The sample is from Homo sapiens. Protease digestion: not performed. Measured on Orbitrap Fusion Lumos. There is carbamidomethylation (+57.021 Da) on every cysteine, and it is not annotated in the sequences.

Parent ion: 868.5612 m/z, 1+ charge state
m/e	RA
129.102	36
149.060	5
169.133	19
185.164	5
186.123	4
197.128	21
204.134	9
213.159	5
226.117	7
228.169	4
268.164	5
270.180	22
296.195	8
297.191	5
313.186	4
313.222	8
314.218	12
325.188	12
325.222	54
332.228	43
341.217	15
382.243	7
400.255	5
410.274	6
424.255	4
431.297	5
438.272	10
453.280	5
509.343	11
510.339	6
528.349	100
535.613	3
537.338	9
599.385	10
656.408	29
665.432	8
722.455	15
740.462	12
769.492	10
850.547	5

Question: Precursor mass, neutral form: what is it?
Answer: That works out to 867.554 Da: (m/z − 1.00728) × 1.

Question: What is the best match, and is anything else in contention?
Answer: VLGAPVKGK (almost certain, 99%)

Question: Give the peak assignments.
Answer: 204.134 (y2); 332.228 (y3); 431.297 (y4); 528.349 (y5); 599.385 (y6); 656.408 (y7); 769.492 (y8); 213.159 (b2); 270.180 (b3); 341.217 (b4); 438.272 (b5); 537.338 (b6); 665.432 (b7); 722.455 (b8); 129.102 (y1-H2O); 186.123 (y2-H2O); 314.218 (y3-H2O); 185.164 (a2); 313.222 (a4); 410.274 (a5); 509.343 (a6); 850.547 (prec-H2O); 169.133 (int. PV-CO); 197.128 (int. PV); 226.117 (int. GAP); 228.169 (int. VK); 268.164 (int. APV); 325.188 (int. GAPV); 325.222 (int. PVK); 382.243 (int. PVKG)

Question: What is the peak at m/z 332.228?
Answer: The signal at m/z 332.228 is annotated y3: the last 3 residues (KGK), charge 1+.

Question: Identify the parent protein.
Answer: Probable ATP-dependent RNA helicase DDX56 (DDX56, Q9NY93), residues 319 to 327.